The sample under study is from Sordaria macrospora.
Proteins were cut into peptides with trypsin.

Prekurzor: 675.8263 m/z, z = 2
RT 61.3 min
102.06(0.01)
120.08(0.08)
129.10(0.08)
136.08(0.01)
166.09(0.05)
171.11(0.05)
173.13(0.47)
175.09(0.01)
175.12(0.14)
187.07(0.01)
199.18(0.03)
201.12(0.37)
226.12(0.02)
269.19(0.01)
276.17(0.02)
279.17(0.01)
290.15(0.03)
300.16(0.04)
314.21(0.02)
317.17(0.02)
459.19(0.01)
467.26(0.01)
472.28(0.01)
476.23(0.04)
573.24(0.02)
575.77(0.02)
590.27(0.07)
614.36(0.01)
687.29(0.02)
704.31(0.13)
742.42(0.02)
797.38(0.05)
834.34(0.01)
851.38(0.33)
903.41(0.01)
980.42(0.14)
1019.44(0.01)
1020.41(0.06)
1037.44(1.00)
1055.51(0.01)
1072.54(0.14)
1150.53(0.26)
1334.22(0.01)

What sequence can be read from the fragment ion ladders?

The precursor, m/z 675.8263 with charge state 2+, has neutral mass 1349.638 Da.

The y-ion series, read from the C-terminus, with a start of 19.018 (water plus a proton):
y1 175.12: +156.10 = R
y2 290.15: +115.03 = D
y3 476.23: +186.08 = W
y4 590.27: +114.04 = N
y5 704.31: +114.04 = N
y6 851.38: +147.07 = F
y7 980.42: +129.04 = E
y8 1037.44: +57.02 = G
y9 1150.53: +113.09 = L/I
Whole peptide (MH+) minus the last y ion: 200.12 = a mass that would fit L/I + S, or T + V

b series, N-terminal residue first, counted from a proton (1.007):
b2 201.12: +200.11 = a mass that would fit L/I + S, or T + V
b3 314.21: +113.09 = L/I

These steps get as far as {200.11}LGEFNNWDR, leaving the gaps open. L is written for L/I.

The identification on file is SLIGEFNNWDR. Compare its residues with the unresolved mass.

SL weighs 200.116, for the gap of 200.11.
The peptide's calculated mass is 1349.636 Da.

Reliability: high, 99%
What each peak is:
102.06  Imm-E
120.08  Imm-F
171.11  int. IG
173.13  a2
175.12  y1
187.07  int. GE
201.12  b2
290.15  y2
300.16  int. IGE
314.21  b3
476.23  y3
573.24  y4-NH3
575.77  y9++
590.27  y4
687.29  y5-NH3
704.31  y5
834.34  y6-NH3
851.38  y6
980.42  y7
1019.44  y8-H2O
1020.41  y8-NH3
1037.44  y8
1150.53  y9